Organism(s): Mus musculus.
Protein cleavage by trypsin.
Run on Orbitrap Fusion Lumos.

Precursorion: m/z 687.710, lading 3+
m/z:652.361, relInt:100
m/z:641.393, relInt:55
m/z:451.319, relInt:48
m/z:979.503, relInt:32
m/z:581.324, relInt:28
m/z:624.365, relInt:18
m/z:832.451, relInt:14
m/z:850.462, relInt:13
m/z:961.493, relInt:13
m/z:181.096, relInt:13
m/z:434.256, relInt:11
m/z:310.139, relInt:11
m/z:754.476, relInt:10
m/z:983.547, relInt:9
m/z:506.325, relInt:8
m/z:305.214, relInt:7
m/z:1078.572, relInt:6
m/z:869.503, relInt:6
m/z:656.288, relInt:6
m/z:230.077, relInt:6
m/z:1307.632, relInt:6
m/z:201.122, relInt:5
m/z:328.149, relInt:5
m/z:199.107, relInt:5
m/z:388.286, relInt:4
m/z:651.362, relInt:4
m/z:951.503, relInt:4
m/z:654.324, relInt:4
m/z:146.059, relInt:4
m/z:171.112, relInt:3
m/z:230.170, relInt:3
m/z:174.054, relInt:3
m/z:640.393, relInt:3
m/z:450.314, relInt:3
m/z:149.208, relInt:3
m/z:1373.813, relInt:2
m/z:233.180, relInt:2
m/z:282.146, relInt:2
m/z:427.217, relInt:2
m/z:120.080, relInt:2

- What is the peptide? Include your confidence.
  {"(tmtpro)-EFAPTEVNDIW(kyn)K(tmtpro)": "very likely"}

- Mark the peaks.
  Imm-F	120.080
internal PT-CO	171.112
internal PT-H2O	181.096
internal PT	199.107
internal ND	230.077
whole tag	305.214
internal PTE-H2O	310.139
internal PTE	328.149
internal PTEV	427.217
b1	434.256
y1	451.319
b2	581.324
a3	624.365
y2	641.393
b3	652.361
internal PTEVND	656.288
y3	754.476
b5-H2O	832.451
b5	850.462
y4	869.503
a6	951.503
b6-H2O	961.493
b6	979.503
y5	983.547
b7	1078.572
b9	1307.632

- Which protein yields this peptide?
  Kelch-like protein 41 (Klhl41, A2AUC9), residues 559 to 570.

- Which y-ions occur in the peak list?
  y1, y2, y3, y4 and y5.

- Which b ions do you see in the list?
  b1, b2, b3, b5, b6, b7 and b9.